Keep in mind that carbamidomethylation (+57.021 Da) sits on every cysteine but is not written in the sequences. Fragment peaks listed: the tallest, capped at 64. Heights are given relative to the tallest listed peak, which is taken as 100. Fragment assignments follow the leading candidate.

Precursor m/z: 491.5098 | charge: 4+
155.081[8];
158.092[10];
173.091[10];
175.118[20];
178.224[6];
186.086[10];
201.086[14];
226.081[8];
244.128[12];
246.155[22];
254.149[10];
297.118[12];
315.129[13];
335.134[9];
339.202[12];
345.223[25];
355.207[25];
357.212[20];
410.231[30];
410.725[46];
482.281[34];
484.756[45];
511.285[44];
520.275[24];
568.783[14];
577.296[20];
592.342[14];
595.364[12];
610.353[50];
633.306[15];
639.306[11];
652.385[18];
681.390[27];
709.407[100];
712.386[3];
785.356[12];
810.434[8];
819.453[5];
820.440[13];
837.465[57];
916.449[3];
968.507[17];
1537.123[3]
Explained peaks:
y(1) +R: 175.118
y(2) +A: 246.155
y(3) +V: 345.223
y(4) +H: 482.281
y(5) +L: 595.364
y(6) +G: 652.385
y(7) +G: 709.407
y(7)^2: 355.207
y(8) +Q: 837.465
y(9) +M: 968.507
y(9)^2: 484.756
y(10)^2 +A: 520.275
y(11)^2 +N: 577.296
b(2) +DK: 244.128
b(3) +L: 357.212
b(5) +PG: 511.285
b(6) +V: 610.353
b(7) +A: 681.390
b(8) +E: 810.434
y(1)-NH3: 158.092
y(8)-NH3: 820.440
y(8)-NH3^2: 410.725
y(11)-NH3^2: 568.783
y(12)-NH3^2: 633.306
b(3)-H2O: 339.202
b(6)-H2O: 592.342
int(PG): 155.081
int(AE-CO): 173.091
int(NA): 186.086
int(AE): 201.086
int(PGV): 254.149
int(AEN-H2O): 297.118
int(AEN): 315.129
Peptide: DKLPGVAENAMQGGLHVAR
Assignment confidence: firm, 99%
Modified residues: none; Monoisotopic mass: 1962.0105 Da; Mass error: -0.2 ppm; Share of listed intensity explained: 90%; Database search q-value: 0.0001; Precursor neutral mass: 1962.010 Da; Order not fixed by the main ion series: D1-K2, P4-G5

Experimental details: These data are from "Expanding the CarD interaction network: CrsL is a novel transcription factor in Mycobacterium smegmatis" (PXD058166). Organism(s): Mycolicibacterium smegmatis. The sample: material: cells; genotype: ApeB-FLAG; treatment: anhydrotetracycline induction; dose: 10 ng/mL anhydrotetracycline; time: stationary phase (24 h); medium: Middlebrook 7H9 with 0.2% glycerol and 0.05% Tween 80; extract: anti-FLAG immunoprecipitation eluate. Digestion protease: trypsin. Setup: Orbitrap Fusion Lumos, HCD.